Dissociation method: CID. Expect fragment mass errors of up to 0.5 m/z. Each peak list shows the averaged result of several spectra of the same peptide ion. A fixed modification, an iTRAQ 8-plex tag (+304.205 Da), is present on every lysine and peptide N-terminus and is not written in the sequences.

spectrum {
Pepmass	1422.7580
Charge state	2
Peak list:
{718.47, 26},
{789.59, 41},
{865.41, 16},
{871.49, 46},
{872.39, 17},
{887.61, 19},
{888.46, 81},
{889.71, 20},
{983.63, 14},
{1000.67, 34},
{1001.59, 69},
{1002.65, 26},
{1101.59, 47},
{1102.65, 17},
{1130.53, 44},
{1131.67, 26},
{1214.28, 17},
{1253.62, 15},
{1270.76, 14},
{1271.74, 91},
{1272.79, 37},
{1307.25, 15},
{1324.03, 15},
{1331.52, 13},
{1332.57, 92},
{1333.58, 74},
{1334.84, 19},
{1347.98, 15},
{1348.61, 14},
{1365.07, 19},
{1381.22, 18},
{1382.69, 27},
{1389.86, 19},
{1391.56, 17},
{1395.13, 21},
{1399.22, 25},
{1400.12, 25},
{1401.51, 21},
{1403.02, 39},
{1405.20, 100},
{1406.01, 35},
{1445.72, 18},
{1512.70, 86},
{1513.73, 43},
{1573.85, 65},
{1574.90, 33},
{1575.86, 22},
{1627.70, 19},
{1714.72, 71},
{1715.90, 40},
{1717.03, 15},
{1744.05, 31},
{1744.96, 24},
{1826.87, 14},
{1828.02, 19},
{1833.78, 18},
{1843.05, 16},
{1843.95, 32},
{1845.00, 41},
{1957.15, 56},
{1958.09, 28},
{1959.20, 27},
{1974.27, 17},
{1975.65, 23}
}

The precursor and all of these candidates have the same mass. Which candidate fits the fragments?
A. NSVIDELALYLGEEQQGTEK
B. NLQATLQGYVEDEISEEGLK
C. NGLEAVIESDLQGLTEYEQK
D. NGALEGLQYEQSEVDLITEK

The answer is C, NGLEAVIESDLQGLTEYEQK.

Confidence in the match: 99%
Fragment ions:
b4	718.47
b5	789.59
y4	871.49
y4 13C	872.39
b6	888.46
b7-H2O	983.63
y5	1000.67
b7	1001.59
b7 13C	1002.65
y6	1101.59
b8	1130.53
b8 13C	1131.67
y8-H2O	1253.62
y8	1271.74
y8 13C	1272.79
b10	1332.57
b10 13C	1333.58
y9-NH3	1382.69
b11	1445.72
y10	1512.70
y10 13C	1513.73
b12	1573.85
b12 13C	1574.90
y11	1627.70
y12	1714.72
y12 13C	1715.90
b14	1744.05
b14 13C	1744.96
y13-NH3 or b15-H2O	1826.87
b15-NH3	1828.02
y13	1843.95
b15	1845.00
y14	1957.15
y14 13C	1958.09
b16	1974.27